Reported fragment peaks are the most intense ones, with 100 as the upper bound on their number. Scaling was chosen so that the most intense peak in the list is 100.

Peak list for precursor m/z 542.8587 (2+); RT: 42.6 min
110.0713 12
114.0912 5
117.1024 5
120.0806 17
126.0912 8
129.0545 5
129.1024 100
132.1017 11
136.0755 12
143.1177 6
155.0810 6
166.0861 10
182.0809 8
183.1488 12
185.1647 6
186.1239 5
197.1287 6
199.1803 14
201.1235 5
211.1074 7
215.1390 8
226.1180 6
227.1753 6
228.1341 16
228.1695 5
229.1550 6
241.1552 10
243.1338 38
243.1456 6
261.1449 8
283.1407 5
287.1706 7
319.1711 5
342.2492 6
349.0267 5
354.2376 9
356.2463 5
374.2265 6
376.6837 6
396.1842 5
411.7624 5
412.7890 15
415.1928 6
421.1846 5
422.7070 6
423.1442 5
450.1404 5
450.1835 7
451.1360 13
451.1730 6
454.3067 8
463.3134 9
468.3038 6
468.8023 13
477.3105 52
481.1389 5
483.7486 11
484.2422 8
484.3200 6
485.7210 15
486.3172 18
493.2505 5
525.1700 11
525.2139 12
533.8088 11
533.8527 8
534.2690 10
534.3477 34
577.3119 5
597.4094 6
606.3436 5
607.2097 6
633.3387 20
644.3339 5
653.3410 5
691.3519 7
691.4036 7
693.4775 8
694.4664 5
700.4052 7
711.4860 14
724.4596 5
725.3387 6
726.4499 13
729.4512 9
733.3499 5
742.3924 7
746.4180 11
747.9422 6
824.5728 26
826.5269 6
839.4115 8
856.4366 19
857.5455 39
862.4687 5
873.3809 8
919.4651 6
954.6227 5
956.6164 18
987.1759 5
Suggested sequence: KVKNKILEL (prob. 0.99)
PTMs: none
Calculated mass: 1083.7016 Da
Error: +1.2 ppm
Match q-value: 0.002
Protein match: ADP-ribosylation factor-binding protein GGA1 (GGA1, Q9UJY5)
Organism: Homo sapiens
Residues whose order the peaks leave open: N4-I6
Marked peaks: b8²⁺ at 477.3105, y7 at 857.5455, y2-H2O at 243.1338, prec-NH3²⁺ at 534.3477, b7 at 824.5728, y8 at 956.6164, b7²⁺ at 412.7890, b6 at 711.4860, b8-NH3²⁺ at 468.8023, y1 at 132.1017, y6 at 729.4512, y2 at 261.1449, prec-H2O²⁺ at 533.8527, b6-H2O at 693.4775, internal KNKI at 484.3200, y3 at 374.2265, b8-H2O²⁺ at 468.3038, y1-H2O at 114.0912, b2 at 228.1695, b6-NH3 at 694.4664, b6²⁺ at 356.2463

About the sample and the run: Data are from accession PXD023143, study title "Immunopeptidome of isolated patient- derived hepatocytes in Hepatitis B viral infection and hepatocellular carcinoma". Sample origin: Homo sapiens. Sample conditions: extract: HLA-I bound peptides (immunoprecipitation). A protease was not used on the sample before the peptides were measured. Instrument = Orbitrap Fusion Lumos; fragmentation = HCD.